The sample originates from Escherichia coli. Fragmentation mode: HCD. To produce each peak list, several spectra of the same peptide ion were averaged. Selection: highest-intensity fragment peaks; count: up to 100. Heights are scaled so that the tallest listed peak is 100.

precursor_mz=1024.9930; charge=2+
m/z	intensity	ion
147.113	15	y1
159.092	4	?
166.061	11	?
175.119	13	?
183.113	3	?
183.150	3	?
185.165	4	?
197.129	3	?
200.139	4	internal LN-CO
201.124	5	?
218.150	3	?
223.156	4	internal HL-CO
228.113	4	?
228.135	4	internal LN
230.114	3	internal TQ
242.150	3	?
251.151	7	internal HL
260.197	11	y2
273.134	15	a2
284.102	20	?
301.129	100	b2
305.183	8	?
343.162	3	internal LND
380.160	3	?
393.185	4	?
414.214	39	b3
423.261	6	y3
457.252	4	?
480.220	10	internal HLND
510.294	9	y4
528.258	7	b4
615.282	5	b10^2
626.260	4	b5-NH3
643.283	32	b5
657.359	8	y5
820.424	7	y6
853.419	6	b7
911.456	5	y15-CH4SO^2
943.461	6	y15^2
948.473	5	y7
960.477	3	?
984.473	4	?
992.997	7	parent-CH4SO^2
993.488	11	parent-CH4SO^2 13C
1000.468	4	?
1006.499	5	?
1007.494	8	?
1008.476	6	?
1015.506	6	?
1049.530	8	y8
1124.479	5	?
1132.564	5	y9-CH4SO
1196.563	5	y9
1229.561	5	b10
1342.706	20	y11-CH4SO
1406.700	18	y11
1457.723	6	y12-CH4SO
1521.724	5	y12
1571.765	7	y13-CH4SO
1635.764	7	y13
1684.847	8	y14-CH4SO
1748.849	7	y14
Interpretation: YHLNDPIM[Oxidation]TQYFSYLK (very high, 99%)
Modified residues: oxidation on M8
Matched intensity: 76%
Cleavages seen: 14 of 15